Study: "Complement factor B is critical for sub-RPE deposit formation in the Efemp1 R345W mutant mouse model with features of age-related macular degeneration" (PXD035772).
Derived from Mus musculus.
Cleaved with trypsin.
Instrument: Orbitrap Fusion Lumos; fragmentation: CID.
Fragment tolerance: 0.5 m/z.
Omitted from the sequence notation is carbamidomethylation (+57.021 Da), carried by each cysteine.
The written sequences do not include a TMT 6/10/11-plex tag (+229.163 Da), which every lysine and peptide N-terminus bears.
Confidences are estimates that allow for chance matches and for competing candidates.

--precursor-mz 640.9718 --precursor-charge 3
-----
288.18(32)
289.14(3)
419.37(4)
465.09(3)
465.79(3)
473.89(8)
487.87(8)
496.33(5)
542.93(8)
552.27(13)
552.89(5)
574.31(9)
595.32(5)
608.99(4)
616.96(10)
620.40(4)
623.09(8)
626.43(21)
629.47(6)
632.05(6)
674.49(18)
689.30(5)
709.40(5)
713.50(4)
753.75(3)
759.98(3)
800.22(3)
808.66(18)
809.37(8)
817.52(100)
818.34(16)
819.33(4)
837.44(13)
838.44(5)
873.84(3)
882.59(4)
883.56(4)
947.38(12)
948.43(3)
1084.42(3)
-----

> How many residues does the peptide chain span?
Residues: 14.

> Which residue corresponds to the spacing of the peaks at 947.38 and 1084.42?
The two peaks differ by 137.04; this matches histidine (H), residue mass 137.06.

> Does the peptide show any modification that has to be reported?
No, none.

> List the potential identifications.
1. HEVNQHEEDGNDLR (prob. 99%)

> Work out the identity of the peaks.
* 288.18 = y2
* 419.37 = b5^2
* 487.87 = b6^2
* 496.33 = b2
* 542.93 = y9^2
* 552.27 = b7^2
* 574.31 = y5
* 595.32 = b3
* 616.96 = b8^2
* 674.49 = b9^2
* 689.30 = y6
* 709.40 = b4
* 713.50 = y12^2
* 759.98 = b11^2
* 808.66 = b12-H2O^2 or b12-NH3^2
* 817.52 = b12^2
* 837.44 = b5
* 838.44 = b5 isotope
* 873.84 = b13^2
* 947.38 = y8
* 948.43 = y8 isotope
* 1084.42 = y9